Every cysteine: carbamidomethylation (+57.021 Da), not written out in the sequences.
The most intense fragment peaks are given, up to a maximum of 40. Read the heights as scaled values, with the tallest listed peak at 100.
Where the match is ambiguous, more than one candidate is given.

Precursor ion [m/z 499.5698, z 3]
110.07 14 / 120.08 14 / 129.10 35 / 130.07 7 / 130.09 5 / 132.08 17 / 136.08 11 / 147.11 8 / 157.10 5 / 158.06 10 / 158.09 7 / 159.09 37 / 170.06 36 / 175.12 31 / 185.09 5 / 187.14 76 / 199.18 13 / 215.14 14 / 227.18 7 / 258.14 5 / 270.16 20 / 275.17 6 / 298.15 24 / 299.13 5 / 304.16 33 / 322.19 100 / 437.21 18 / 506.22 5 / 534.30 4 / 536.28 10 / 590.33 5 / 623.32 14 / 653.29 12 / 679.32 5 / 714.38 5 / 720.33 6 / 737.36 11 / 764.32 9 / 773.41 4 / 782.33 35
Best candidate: WKPSNM[Oxidation]NSVDFR
How sure: 99%
Mods: oxidation on M6
Monoisotopic mass: 1495.6878 Da
Error: -0.2 ppm
Bond coverage: 7 of 11
Precursor neutral mass: 1495.688 Da
What each peak is: immonium F 120.08 | internal PS-CO 157.10 | b2^2+ 158.09 | immonium W 159.09 | y1 175.12 | internal PS 185.09 | b2-NH3 298.15 | y2 322.19 | y3 437.21 | y4 536.28 | y5 623.32 | b11-NH3^2+ 653.29 | y6-NH3 720.33 | y6 737.36

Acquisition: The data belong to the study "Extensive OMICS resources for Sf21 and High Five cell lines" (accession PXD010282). Organisms in this study: Spodoptera frugiperda and Trichoplusia ni. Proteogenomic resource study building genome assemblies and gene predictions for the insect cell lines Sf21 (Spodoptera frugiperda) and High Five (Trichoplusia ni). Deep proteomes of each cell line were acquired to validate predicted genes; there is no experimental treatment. Protein digestion was performed with trypsin. Charge deconvolution was applied to those fragments whose charge was readable.